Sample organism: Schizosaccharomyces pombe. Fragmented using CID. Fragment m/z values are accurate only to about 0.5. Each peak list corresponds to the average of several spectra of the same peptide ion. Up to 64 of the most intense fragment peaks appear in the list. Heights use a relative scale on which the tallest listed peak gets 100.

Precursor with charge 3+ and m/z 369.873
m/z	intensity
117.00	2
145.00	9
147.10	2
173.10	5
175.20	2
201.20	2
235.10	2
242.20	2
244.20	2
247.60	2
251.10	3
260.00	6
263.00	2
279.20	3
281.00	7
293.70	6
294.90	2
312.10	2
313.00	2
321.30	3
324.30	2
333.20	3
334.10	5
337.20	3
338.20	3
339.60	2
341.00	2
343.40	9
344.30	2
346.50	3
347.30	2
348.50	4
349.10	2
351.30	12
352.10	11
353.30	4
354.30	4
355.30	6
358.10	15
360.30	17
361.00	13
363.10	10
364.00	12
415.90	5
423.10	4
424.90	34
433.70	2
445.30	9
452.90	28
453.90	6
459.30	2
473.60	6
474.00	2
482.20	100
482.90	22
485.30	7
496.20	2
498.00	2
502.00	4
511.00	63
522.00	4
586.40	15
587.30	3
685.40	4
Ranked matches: {"SGDYVTIKPK": "very high"}
PTMs: none
Elemental formula: C50H82N12O16
Matched intensity: 51%
Species: Schizosaccharomyces pombe
Peaks accounted for: 145.00: b2 | 244.20: y2 | 260.00: b3 | 293.70: y5^2+ | 343.40: y6^2+ | 364.00: prec-H2O^3+ | 423.10: b4 | 424.90: y7^2+ | 482.20: y8^2+ | 485.30: y4 | 511.00: y9^2+ | 586.40: y5 | 587.30: y5 isotope | 685.40: y6